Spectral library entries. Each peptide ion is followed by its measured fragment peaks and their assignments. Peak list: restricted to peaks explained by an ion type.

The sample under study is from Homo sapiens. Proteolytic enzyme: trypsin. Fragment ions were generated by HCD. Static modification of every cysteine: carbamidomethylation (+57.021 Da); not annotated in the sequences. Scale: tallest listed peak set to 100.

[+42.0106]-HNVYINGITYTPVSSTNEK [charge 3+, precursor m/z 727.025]
110.071; I=8 [imm H] | 129.102; I=9 [y1-H2O] | 136.076; I=58 [imm Y] | 147.113; I=7 [y1] | 152.082; I=12 [a1] | 169.133; I=9 [internal-PV-CO] | 197.128; I=8 [internal-PV] | 237.124; I=12 [y4-H2O^2+] |
246.125; I=5 [y4^2+] | 265.119; I=9 [internal-TY] | 294.119; I=7 [b2] | 393.189; I=18 [b3] | 420.708; I=11 [b7^2+] | 431.221; I=19 [y8^2+] | 491.243; I=6 [y4] | 518.764; I=6 [b9-H2O^2+] |
527.770; I=9 [b9^2+] | 528.267; I=10 [b9^2+ M+1] | 556.252; I=25 [b4] | 578.280; I=10 [y5] | 665.310; I=27 [y6] | 669.336; I=26 [b5] | 764.390; I=7 [y7] | 822.395; I=12 [b7-H2O] |
840.401; I=36 [b7] | 861.432; I=100 [y8] | 953.477; I=10 [b8] | 962.480; I=16 [y9] | 1036.522; I=24 [b9-H2O] | 1054.535; I=7 [b9] | 1125.548; I=9 [y10] | 1226.598; I=14 [y11]
ID confidence: high, 99%

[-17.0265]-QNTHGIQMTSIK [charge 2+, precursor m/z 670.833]
110.071; I=31 [imm H] | 129.102; I=26 [y1-H2O] | 130.086; I=31 [y1-NH3] | 147.112; I=53 [y1] | 195.087; I=2 [internal-HG] | 209.057; I=2 [b2-NH3] | 211.117; I=2 [internal-TH-CO] | 226.080; I=5 [b2] |
239.112; I=3 [internal-TH] | 242.186; I=2 [y2-H2O] | 260.196; I=22 [y2] | 347.227; I=33 [y3] | 381.677; I=4 [b7^2+] | 436.191; I=49 [a4] | 446.175; I=4 [b4-H2O] | 448.274; I=21 [y4] |
464.187; I=57 [b4] | 488.717; I=5 [b9-H2O^2+] | 493.210; I=3 [a5] | 503.194; I=3 [b5-H2O] | 507.771; I=57 [y9^2+] | 521.209; I=49 [b5] | 532.231; I=18 [b10-H2O^2+] | 558.296; I=4 [y10^2+] |
579.317; I=19 [y5] | 606.299; I=26 [a6] | 634.292; I=49 [b6] | 661.829; I=31 [precursor-H2O^2+] | 662.322; I=38 [precursor-NH3^2+] | 690.351; I=10 [y6-NH3] | 707.370; I=31 [y6] | 762.348; I=49 [b7] |
820.455; I=19 [y7] | 865.399; I=4 [a8] | 877.478; I=100 [y8] | 893.388; I=27 [b8] | 976.426; I=20 [b9-H2O] | 994.439; I=13 [b9] | 1014.532; I=11 [y9] | 1063.458; I=48 [b10-H2O] |
1081.466; I=18 [b10] | 1176.545; I=15 [b11-H2O]
ID confidence: high, 99%

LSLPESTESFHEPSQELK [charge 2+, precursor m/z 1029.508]
147.114; I=3 [y1] | 173.130; I=3 [a2] | 199.108; I=4 [internal-PE-CO] | 201.124; I=5 [b2] | 227.103; I=11 [internal-PE] | 260.197; I=11 [y2] | 296.122; I=2 [internal-PES-H2O] | 296.196; I=8 [b3-H2O] |
314.135; I=3 [internal-PES] | 371.232; I=4 [y3-H2O] | 389.238; I=2 [y3] | 442.192; I=4 [internal-EPSQ] | 517.303; I=3 [y4] | 544.227; I=4 [internal-PESTE] | 604.327; I=2 [y5] | 683.379; I=3 [y6-H2O] |
701.384; I=70 [y6] | 759.859; I=4 [y13^2+] | 812.413; I=8 [y7-H2O] | 830.418; I=26 [y7] | 863.902; I=8 [y15-H2O^2+] | 872.905; I=100 [y15^2+] | 929.448; I=16 [y16^2+] | 967.482; I=26 [y8] |
1020.509; I=4 [precursor-H2O^2+] | 1114.544; I=15 [y9] | 1201.587; I=26 [y10] | 1228.579; I=11 [b11] | 1330.640; I=15 [y11] | 1357.620; I=26 [b12] | 1431.670; I=15 [y12] | 1518.695; I=16 [y13] |
1647.752; I=9 [y14] | 1744.807; I=40 [y15] | 1798.828; I=9 [b16]
ID confidence: high, 99%

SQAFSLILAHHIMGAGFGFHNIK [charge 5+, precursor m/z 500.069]
110.072; I=19 [imm H] | 120.081; I=100 [imm F] | 129.103; I=11 [y1-H2O] | 130.087; I=9 [y1-NH3] | 147.113; I=13 [y1] | 173.129; I=21 [internal-SL-CO] | 191.119; I=56 [internal-AF-CO] | 198.088; I=6 [b2-H2O] |
199.072; I=9 [b2-NH3] | 199.181; I=19 [internal-LI-CO] | 201.124; I=18 [internal-SL] | 209.104; I=17 [internal-AH] | 216.099; I=59 [b2] | 217.099; I=10 [internal-FS-H2O] | 219.113; I=23 [internal-AF] | 223.156; I=9 [internal-HI-CO] |
227.176; I=9 [internal-LI] | 235.108; I=10 [internal-FS] | 251.152; I=10 [internal-HI] | 252.109; I=5 [internal-HN] | 275.127; I=7 [internal-HH] | 287.136; I=16 [b3] | 288.136; I=14 [internal-AFS-H2O] | 306.145; I=12 [internal-AFS] |
322.189; I=11 [internal-LAH] | 346.165; I=6 [internal-AHH] | 374.242; I=13 [y3] | 417.180; I=6 [b4-NH3] | 434.207; I=7 [b4] | 456.203; I=5 [internal-GFHN] | 459.247; I=13 [internal-LAHH] | 460.241; I=14 [y8^2+] |
495.762; I=8 [y9^2+] | 503.225; I=10 [b5-H2O] | 511.304; I=27 [y4] | 521.238; I=7 [b5] | 522.604; I=5 [y14^3+] | 524.273; I=7 [y10^2+] | 581.276; I=4 [y11-NH3^2+] | 583.975; I=7 [y16^3+] |
584.309; I=9 [y16^3+ M+1] | 589.791; I=8 [y11^2+] | 616.313; I=17 [b6-H2O] | 621.673; I=7 [y17^3+] | 634.325; I=16 [b6] | 646.340; I=4 [y12^2+] | 658.366; I=13 [y5] | 688.372; I=4 [y19^3+] |
714.867; I=14 [y13^2+] | 715.388; I=53 [y6] | 747.403; I=6 [b7] | 862.470; I=9 [y7] | 875.463; I=6 [y16^2+] | 919.479; I=19 [y8] | 1047.544; I=19 [y10] | 1178.573; I=8 [y11]
ID confidence: high, 99%

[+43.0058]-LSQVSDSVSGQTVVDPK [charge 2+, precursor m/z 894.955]
101.071; I=6 [imm Q] | 129.102; I=20 [a1] | 147.113; I=5 [y1] | 157.097; I=47 [b1] | 183.113; I=2 [internal-TV-H2O] | 198.088; I=5 [internal-SQ-H2O] | 200.139; I=6 [internal-QV-CO] | 201.124; I=3 [internal-TV] |
216.098; I=39 [internal-SQ] | 226.118; I=6 [b2-H2O] | 226.155; I=5 [y2-H2O] | 228.135; I=4 [internal-QV] | 244.129; I=10 [b2] | 244.165; I=100 [y2] | 311.171; I=6 [internal-QTV-H2O] | 315.166; I=15 [internal-SQV] |
329.182; I=11 [internal-QTV] | 341.182; I=1 [y3-H2O] | 354.177; I=29 [b3-H2O] | 355.161; I=2 [b3-NH3] | 359.192; I=33 [y3] | 372.188; I=60 [b3] | 389.166; I=3 [internal-VSDS] | 402.198; I=5 [internal-SQVS] |
428.250; I=4 [internal-QTVV] | 443.261; I=6 [a4] | 453.245; I=1 [b4-H2O] | 454.230; I=3 [b4-NH3] | 458.260; I=15 [y4] | 471.256; I=53 [b4] | 540.277; I=3 [b5-H2O] | 557.328; I=7 [y5] |
558.288; I=8 [b5] | 655.304; I=3 [b6-H2O] | 658.377; I=10 [y6] | 673.315; I=2 [b6] | 742.335; I=7 [b7-H2O] | 760.348; I=5 [b7] | 764.385; I=2 [y15-H2O^2+] | 786.443; I=2 [y7] |
808.401; I=1 [y16-NH3^2+] | 841.405; I=8 [b8-H2O] | 843.457; I=19 [y8] | 930.488; I=52 [y9] | 946.448; I=1 [b9] | 1029.558; I=13 [y10] | 1116.588; I=14 [y11] | 1214.566; I=3 [b12-H2O] |
1231.617; I=12 [y12] | 1300.639; I=4 [y13-H2O] | 1318.648; I=50 [y13] | 1417.715; I=14 [y14]
ID confidence: high, 99%